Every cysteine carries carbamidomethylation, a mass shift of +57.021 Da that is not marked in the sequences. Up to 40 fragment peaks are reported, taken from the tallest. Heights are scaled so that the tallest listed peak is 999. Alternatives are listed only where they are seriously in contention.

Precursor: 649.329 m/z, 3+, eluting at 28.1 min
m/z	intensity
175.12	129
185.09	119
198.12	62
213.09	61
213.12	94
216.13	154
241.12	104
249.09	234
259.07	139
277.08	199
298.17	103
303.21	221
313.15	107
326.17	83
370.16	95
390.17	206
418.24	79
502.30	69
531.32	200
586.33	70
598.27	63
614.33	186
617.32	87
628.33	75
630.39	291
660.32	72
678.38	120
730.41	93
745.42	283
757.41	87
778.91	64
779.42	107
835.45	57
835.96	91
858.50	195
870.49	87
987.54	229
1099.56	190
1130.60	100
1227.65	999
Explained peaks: 1227.65: y10, 630.39: y5, 745.42: y6, 249.09: a2, 987.54: y8, 303.21: y2, 390.17: b3, 531.32: y4, 277.08: b2, 858.50: y7, 614.33: y10²⁺, 216.13: internal SK, 259.07: b2-H2O, 678.38: y11²⁺, 779.42: y13²⁺ isotope, 241.12: internal PE(+14.02), 1130.60: y9, 370.16: internal PE(+14.02)E, 213.12: internal PE(+14.02)-CO, 835.96: y14²⁺ isotope, 326.17: b3-CH4SO, 418.24: y3, 778.91: y13²⁺, 598.27: internal PE(+14.02)ELD, 198.12: internal SK-H2O, 213.09: b2-CH4SO, 835.45: y14²⁺
Peptide call: M(+15.99)EINSKPE(+14.02)ELDVLDRK
Estimated confidence: 85%
Competing matches: another sequence or form, probability 15%
Protein: Chaperone protein ClpB (clpB, A5FED1)
Organism: Flavobacterium johnsoniae

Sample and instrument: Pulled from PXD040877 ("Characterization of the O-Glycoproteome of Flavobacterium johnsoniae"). Organism of origin: Flavobacterium johnsoniae UW101. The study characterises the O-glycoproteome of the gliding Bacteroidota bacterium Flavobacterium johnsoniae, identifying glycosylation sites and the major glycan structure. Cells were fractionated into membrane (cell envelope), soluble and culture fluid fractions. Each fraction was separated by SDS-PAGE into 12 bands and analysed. Digestion enzyme: trypsin. Acquisition instrument: Orbitrap Fusion Lumos.